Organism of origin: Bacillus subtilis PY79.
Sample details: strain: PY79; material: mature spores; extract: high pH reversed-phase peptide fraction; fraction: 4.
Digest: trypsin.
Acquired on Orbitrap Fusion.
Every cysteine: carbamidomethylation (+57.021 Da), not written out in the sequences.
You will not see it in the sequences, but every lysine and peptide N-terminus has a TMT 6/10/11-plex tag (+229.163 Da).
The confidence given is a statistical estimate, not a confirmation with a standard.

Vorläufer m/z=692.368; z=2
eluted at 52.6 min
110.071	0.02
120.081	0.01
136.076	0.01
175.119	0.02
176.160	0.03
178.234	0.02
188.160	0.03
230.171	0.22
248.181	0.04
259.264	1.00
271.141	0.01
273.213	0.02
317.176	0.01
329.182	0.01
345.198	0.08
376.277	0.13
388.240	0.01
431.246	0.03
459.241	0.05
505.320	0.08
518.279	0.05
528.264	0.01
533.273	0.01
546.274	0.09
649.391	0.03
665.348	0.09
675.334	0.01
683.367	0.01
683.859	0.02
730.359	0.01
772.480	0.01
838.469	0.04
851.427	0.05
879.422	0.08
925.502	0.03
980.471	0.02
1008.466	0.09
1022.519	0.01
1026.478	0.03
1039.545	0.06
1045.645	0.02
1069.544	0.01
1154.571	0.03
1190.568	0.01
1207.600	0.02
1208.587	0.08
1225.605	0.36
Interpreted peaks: immonium F (120.081), intact tag (230.171), b(1) (345.198), y(1) (376.277), a(2) (431.246), b(2) (459.241), y(2) (505.320), a(3) (518.279), b(3)-18 (528.264), b(3) (546.274), b(4)-18 (675.334), p-18^2+ (683.367), p-17^2+ (683.859), y(4) (838.469), a(5) (851.427), b(5) (879.422), y(5) (925.502), a(6) (980.471), b(6) (1008.466), y(6)-17 (1022.519), y(6) (1039.545)
Possible identities:
1. DNSFWEK (near certain, 99%)
Modifications: only the fixed ones
Molecular formula: C58[13C]8H96N12[15N]2O18
Intensity explained: 38%
Bond coverage: 5 of 6
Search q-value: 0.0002
Protein: NAD kinase 2 (nadK2, O34934)
Protein's organism: Bacillus subtilis